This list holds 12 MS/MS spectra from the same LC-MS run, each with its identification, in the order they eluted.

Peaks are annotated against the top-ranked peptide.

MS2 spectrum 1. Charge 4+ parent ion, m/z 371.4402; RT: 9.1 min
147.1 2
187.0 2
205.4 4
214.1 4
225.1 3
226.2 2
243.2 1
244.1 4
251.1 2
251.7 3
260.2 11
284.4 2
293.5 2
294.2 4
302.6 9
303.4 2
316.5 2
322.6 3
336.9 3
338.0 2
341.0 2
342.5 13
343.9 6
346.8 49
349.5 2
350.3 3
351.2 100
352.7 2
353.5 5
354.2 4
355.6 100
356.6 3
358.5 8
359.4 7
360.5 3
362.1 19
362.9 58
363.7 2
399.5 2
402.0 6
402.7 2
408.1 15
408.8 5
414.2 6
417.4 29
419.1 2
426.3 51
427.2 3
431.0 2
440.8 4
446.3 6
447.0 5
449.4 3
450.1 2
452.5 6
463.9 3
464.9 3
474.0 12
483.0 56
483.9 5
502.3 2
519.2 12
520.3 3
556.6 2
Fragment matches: 362.1 y(6)(2+), 426.3 y(7)(2+), 483.0 y(8)(2+), 244.1 b(2), 519.2 b(4), 260.2 b(4)(2+), 417.4 y(7)-H2O(2+), 474.0 y(8)-H2O(2+), 520.3 b(4) iso1
Peptide: KDQM(ox)IEHTISHK, 99%

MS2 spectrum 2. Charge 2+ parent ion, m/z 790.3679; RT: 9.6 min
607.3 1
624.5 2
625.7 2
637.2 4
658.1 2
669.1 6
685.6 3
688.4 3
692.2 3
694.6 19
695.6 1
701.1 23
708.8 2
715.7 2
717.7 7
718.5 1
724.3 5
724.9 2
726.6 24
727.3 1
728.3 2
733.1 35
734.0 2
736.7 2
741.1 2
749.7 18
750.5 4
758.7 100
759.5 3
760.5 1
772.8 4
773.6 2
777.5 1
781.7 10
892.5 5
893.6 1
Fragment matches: 688.4 y(5), 733.1 y(11)(2+), 892.5 b(7), 781.7 precursor-H2O(2+), 893.6 b(7) iso1
Peptide: DSREQFEM(ox)RTHK, 90%

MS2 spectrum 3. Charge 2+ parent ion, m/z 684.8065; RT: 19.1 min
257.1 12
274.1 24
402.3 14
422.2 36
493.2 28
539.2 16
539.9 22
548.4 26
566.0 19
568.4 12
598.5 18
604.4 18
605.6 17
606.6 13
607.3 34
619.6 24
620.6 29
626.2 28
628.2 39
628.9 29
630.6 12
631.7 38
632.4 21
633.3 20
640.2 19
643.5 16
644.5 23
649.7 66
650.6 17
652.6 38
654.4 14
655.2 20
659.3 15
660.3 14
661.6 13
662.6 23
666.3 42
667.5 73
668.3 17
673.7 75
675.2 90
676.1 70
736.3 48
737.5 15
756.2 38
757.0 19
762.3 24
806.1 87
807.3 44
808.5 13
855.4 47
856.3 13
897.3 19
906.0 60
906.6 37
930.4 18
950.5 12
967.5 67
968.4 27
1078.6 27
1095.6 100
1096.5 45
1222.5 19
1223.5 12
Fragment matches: 422.2 y(3), 493.2 y(4), 607.3 y(5), 736.3 y(6), 967.5 y(8), 1095.6 y(9), 548.4 y(9)(2+), 628.2 y(10)(2+), 274.1 b(2), 402.3 b(3), 762.3 b(6), 1222.5 b(10), 257.1 y(2)-H2O, 930.4 b(8)-NH3, 737.5 y(6) iso1, 968.4 y(8) iso1, 1096.5 y(9) iso1, 1223.5 b(10) iso1
Peptide: LC(cam)QC(cam)AENAFQK, 99%

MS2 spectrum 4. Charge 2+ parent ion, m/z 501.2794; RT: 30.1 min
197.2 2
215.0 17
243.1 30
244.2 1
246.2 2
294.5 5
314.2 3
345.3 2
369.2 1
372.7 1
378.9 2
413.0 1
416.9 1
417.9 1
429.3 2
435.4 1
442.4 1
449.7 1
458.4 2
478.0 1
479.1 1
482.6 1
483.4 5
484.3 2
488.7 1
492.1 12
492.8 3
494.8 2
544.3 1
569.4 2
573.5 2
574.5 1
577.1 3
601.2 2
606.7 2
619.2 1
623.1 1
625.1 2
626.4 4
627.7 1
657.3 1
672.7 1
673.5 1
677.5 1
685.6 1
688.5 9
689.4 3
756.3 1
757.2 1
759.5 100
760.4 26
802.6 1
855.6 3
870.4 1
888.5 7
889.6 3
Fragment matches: 246.2 y(2), 458.4 y(4), 573.5 y(5), 688.5 y(6), 759.5 y(7), 888.5 y(8), 243.1 b(2), 314.2 b(3), 855.6 b(8), 215.0 a(2), 492.1 precursor-H2O(2+), 574.5 y(5) iso1, 689.4 y(6) iso1, 760.4 y(7) iso1, 889.6 y(8) iso1
Peptide: LEADDIVVK, 99%

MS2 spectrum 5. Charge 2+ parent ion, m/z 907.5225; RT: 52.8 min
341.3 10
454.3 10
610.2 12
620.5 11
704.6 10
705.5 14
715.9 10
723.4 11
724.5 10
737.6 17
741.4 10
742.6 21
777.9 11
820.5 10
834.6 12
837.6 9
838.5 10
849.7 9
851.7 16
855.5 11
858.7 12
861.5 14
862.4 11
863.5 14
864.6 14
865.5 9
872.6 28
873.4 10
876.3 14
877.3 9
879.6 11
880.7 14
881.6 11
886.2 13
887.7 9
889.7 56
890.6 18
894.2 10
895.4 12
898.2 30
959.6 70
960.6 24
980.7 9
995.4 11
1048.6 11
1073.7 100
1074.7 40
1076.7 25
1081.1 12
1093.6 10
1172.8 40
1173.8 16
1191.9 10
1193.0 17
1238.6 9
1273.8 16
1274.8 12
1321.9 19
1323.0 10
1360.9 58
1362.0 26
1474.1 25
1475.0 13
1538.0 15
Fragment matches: 620.5 y(6), 959.6 y(9), 1073.7 y(10), 1172.8 y(11), 1273.8 y(12), 1360.9 y(13), 1474.1 y(14), 737.6 y(14)(2+), 341.3 b(4), 454.3 b(5), 855.5 b(9), 837.6 b(9)-H2O, 838.5 b(9)-NH3, 898.2 precursor-H2O(2+), 960.6 y(9) iso1, 1074.7 y(10) iso1, 1173.8 y(11) iso1, 1274.8 y(12) iso1, 1362.0 y(13) iso1, 1475.0 y(14) iso1
Peptide: IGAVISTVNPEIAFAAIK, 90%

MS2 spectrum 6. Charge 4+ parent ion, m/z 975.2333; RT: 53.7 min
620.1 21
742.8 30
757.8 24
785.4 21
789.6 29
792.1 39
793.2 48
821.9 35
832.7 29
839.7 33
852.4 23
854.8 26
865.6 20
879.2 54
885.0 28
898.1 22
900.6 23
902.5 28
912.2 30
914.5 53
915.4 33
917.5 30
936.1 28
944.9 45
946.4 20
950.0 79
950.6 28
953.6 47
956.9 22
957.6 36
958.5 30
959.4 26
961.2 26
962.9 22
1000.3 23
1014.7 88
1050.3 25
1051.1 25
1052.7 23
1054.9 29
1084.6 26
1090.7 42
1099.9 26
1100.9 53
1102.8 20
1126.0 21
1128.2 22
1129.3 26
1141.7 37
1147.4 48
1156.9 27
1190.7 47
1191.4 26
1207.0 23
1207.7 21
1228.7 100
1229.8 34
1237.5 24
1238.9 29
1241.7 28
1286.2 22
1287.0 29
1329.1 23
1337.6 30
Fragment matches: 1141.7 y(9), 879.2 y(14)(2+), 914.5 y(15)(2+), 950.0 y(16)(2+), 1014.7 y(17)(2+), 1050.3 y(18)(2+), 1100.9 y(19)(2+), 1329.1 y(23)(2+), 1190.7 y(31)(3+), 785.4 b(14)(2+), 900.6 b(16)(2+), 936.1 b(17)(2+), 1241.7 b(11) or b(23)(2+)
Peptide: SQLMGIITRLQSLQETAEAANEPM(ox)QRYFEVNGEK, 99%

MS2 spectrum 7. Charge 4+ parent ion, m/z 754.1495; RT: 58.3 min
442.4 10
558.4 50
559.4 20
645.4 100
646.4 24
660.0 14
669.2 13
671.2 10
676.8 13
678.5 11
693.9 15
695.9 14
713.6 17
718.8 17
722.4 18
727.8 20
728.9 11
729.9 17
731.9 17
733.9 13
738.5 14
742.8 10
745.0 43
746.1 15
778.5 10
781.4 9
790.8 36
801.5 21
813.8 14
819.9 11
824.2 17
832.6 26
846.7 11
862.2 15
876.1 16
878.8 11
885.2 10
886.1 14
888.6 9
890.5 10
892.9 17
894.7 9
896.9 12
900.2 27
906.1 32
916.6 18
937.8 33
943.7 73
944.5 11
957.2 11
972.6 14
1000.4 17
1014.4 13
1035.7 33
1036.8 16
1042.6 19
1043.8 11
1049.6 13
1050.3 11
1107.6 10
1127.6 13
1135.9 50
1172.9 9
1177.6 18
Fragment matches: 558.4 y(6), 645.4 y(7), 801.5 y(9), 916.6 y(10), 886.1 y(18)(2+), 1000.4 y(20)(2+), 1035.7 y(21)(2+), 722.4 b(16)(2+), 1014.4 b(21)(2+), 1049.6 b(22)(2+), 1135.9 b(24)(2+), 559.4 y(6) iso1, 646.4 y(7) iso1
Peptide: SVIASGGVSSVADLEALARNEADGVSGAIIGK, 90%

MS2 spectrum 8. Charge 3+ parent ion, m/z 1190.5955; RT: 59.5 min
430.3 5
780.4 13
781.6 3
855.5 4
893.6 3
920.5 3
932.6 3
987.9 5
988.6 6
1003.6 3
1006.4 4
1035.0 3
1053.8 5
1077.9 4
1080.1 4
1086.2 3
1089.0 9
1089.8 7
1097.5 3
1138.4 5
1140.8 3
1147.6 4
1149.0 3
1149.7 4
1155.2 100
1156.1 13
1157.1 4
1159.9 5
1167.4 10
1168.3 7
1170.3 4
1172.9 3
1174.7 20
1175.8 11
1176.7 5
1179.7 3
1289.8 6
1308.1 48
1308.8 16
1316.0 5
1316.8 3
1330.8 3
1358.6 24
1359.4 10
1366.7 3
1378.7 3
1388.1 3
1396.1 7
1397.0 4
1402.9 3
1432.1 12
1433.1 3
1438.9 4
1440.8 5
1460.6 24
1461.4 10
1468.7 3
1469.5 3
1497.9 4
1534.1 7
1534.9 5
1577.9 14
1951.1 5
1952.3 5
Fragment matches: 780.4 y(6), 893.6 y(7), 1174.7 y(10), 1289.8 y(11), 1402.9 y(12), 1053.8 y(19)(2+), 1089.0 y(20)(2+), 1167.4 y(22)(2+), 1308.1 y(25)(2+), 1358.6 y(26)(2+), 1432.1 y(27)(2+), 1460.6 y(28)(2+), 1534.1 y(29)(2+), 855.5 b(8), 1396.1 b(28)(2+), 781.6 y(6) iso1, 1175.8 y(10) iso1
Peptide: SIDTSM(ox)GFTPLAGVAMGTRSGNIDPALIPYIMEK, 99%

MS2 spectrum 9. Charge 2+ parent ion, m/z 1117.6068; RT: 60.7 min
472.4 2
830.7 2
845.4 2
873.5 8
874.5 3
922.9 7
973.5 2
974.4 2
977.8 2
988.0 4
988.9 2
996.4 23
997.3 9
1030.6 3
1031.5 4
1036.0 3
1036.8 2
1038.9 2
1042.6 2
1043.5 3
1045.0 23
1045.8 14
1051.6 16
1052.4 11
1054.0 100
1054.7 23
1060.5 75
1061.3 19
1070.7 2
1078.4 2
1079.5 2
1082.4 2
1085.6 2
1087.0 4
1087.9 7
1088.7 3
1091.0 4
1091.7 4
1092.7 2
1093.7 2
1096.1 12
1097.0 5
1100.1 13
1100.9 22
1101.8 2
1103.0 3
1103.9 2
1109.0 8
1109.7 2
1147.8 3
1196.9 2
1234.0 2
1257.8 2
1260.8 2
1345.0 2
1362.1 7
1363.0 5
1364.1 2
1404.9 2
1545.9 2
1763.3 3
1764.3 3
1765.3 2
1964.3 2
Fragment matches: 830.7 y(7), 977.8 y(8), 1091.0 y(9), 1147.8 y(10), 1362.1 y(12), 1763.3 y(16), 1060.5 y(19)(2+), 873.5 b(8), 1087.9 b(10), 1257.8 b(12), 1404.9 b(13), 922.9 b(17)(2+), 1045.0 b(19)(2+), 1345.0 y(12)-NH3, 1070.7 b(10)-NH3, 1109.0 precursor-H2O(2+), 874.5 b(8) iso1, 1088.7 b(10) iso1, 1363.0 y(12) iso1, 1764.3 y(16) iso1
Peptide: DRAEASNETIGLFGLLRMLK, 99%

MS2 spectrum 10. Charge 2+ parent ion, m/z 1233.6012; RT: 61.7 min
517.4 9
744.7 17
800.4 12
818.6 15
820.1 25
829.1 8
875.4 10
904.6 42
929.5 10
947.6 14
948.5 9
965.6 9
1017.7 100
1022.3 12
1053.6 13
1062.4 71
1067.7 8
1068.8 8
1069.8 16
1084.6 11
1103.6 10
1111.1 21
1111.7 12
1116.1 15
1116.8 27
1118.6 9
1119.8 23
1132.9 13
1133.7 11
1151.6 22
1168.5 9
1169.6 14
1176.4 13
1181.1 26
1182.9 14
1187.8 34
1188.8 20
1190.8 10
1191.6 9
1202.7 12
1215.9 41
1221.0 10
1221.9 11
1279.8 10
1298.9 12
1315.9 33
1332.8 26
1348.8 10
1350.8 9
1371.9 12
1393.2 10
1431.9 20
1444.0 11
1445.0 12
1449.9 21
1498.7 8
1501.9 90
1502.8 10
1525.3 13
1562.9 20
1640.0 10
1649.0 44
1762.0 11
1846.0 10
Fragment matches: 517.4 y(5), 744.7 y(8), 904.6 y(9), 1017.7 y(10), 1116.8 y(11), 1187.8 y(12), 1315.9 y(13), 1445.0 y(14), 1501.9 y(15), 1649.0 y(16), 1762.0 y(17), 818.6 b(7), 965.6 b(8), 1151.6 b(10), 1279.8 b(11), 1350.8 b(12), 1449.9 b(13), 1562.9 b(14), 800.4 b(7)-H2O, 947.6 b(8)-H2O, 1332.8 b(12)-H2O, 948.5 b(8)-H2O iso1, 1188.8 y(12) iso1, 1502.8 y(15) iso1
Peptide: EETETDLFGEQAVLC(cam)GGLSALVK, 99%

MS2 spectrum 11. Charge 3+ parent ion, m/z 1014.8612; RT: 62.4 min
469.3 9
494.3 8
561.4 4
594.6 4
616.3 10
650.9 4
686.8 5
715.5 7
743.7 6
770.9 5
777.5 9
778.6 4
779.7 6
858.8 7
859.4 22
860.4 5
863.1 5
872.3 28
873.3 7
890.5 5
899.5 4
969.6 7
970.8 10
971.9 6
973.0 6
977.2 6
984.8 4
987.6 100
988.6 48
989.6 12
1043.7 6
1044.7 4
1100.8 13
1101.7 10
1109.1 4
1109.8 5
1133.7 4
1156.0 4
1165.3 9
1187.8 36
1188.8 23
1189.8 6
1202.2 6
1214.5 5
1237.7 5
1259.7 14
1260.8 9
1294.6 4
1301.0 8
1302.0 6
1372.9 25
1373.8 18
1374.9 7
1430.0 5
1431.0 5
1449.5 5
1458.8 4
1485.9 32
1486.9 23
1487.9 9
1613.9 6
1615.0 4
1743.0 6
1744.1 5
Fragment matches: 561.4 y(4), 777.5 y(6), 890.5 y(7), 987.6 y(8), 494.3 y(8)(2+), 1100.8 y(9), 1187.8 y(10), 594.6 y(10)(2+), 1301.0 y(11), 1430.0 y(12), 779.7 y(13)(2+), 1214.5 y(21)(2+), 469.3 b(4), 616.3 b(5), 715.5 b(6), 1043.7 b(9), 1259.7 b(11), 1372.9 b(12), 1485.9 b(13), 743.7 b(13)(2+), 1613.9 b(14), 1743.0 b(15), 872.3 b(15)(2+), 1133.7 b(20)(2+), 969.6 y(8)-H2O, 863.1 b(15)-H2O(2+), 778.6 y(6) iso1, 988.6 y(8) iso1, 1044.7 b(9) iso1, 1101.7 y(9) iso1, 1188.8 y(10) iso1, 1260.8 b(11) iso1, 1302.0 y(11) iso1, 1373.8 b(12) iso1, 1431.0 y(12) iso1, 1486.9 b(13) iso1, 1615.0 b(14) iso1, 1744.1 b(15) iso1
Peptide: (pyro)-QIEDFVATRSELIQEISLPLSEEERK, 99%

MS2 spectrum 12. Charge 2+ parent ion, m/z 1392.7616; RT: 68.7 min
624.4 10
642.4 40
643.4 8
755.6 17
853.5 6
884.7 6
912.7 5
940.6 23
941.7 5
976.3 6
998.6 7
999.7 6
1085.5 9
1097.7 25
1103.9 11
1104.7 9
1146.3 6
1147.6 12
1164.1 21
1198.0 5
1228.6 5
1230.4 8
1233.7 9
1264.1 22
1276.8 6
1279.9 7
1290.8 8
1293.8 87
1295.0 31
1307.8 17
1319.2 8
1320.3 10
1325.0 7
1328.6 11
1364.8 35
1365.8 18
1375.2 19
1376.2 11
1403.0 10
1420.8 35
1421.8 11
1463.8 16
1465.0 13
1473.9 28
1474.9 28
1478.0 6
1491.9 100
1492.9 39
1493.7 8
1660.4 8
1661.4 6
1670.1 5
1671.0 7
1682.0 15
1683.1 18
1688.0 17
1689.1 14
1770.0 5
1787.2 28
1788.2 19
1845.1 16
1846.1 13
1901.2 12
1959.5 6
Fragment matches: 642.4 y(6), 755.6 y(7), 884.7 y(8), 998.6 y(9), 1097.7 y(10), 1293.8 y(12), 1364.8 y(13), 1478.0 y(14), 1682.0 y(16), 1845.1 y(17), 1164.1 y(21)(2+), 1228.6 y(22)(2+), 1264.1 y(23)(2+), 1328.6 y(24)(2+), 940.6 b(8), 1103.9 b(9), 1307.8 b(11), 1420.8 b(12), 1491.9 b(13), 1688.0 b(15), 1787.2 b(16), 1901.2 b(17), 624.4 y(6)-H2O, 1276.8 y(12)-NH3, 1290.8 b(11)-NH3, 1473.9 b(13)-H2O, 1474.9 b(13)-NH3, 1670.1 b(15)-H2O, 1671.0 b(15)-NH3, 1770.0 b(16)-NH3, 912.7 a(8), 1279.9 a(11), 1463.8 a(13), 1085.5 b(9)-H2O or y(20)(2+), 643.4 y(6) iso1, 941.7 b(8) iso1, 1104.7 b(9) iso1, 1295.0 y(12) iso1, 1365.8 y(13) iso1, 1421.8 b(12) iso1, 1492.9 b(13) iso1, 1683.1 y(16) iso1, 1689.1 b(15) iso1, 1788.2 b(16) iso1, 1846.1 y(17) iso1
Peptide: EEAERLVIYGFLAPVVNELPIEGVK, 98%

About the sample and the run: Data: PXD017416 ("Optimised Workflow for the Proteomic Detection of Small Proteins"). Biological source: Bacillus subtilis subsp. subtilis str. 168. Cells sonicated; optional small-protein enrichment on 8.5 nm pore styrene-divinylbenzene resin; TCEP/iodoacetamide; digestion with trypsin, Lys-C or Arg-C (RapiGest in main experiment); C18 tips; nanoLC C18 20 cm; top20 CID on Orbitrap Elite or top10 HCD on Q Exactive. Recorded for this sample: strain: 168 trp+; material: cells (intracellular proteins); extract: Lys-C digest; method: LTQ Orbitrap Elite, CID. The proteins underwent trypsin digestion. Method used for fragmentation: CID. Fragment masses are of low resolution, good to about 0.5 m/z.